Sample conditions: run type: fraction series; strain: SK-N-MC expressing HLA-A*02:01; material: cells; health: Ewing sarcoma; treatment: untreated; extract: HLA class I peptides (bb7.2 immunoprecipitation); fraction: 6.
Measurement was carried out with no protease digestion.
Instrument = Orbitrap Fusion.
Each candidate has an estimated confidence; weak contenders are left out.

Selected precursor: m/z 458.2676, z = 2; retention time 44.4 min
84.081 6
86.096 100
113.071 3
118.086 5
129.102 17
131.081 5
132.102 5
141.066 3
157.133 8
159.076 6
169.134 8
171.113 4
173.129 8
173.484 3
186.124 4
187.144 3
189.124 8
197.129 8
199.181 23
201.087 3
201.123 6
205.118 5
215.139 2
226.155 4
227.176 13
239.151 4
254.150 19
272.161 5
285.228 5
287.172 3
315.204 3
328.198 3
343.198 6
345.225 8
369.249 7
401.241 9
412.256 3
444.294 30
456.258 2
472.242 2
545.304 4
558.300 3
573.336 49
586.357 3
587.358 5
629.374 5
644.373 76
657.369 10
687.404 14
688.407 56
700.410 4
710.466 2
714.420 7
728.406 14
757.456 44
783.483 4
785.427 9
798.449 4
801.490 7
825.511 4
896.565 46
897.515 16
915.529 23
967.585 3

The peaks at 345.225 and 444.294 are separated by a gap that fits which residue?
Gap of 99.069 observed, consistent with residue mass 99.068 for valine (V).

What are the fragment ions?
L/I immonium (86.096) | y6 (644.373) | y5 (573.336) | y7 (757.456) | y4 (444.294) | precursor (915.529) | b3-H2O (254.150) | y2 (189.124) | internal TL-H2O (197.129) | y3 (345.225) | b4 (343.198) | b2 (159.076) | b3 (272.161) | y1 (118.086) | a2 (131.081) | b8 (798.449) | y2-H2O (171.113) | internal AE (201.087) | y3-NH3 (328.198) | internal TL-CO (187.144) | a4 (315.204) | b2-H2O (141.066) | y5(2+) (287.172) | internal AEVR (456.258) | internal TL (215.139) | b5 (472.242)

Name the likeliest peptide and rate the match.
1. GTLAEVRAV, probability 0.99

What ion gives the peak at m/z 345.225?
m/z 345.225 represents y3, namely the last 3 residues (RAV), charge 1+.

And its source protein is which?
N-lysine methyltransferase SMYD2 (SMYD2, Q9NRG4), residues 219 to 227.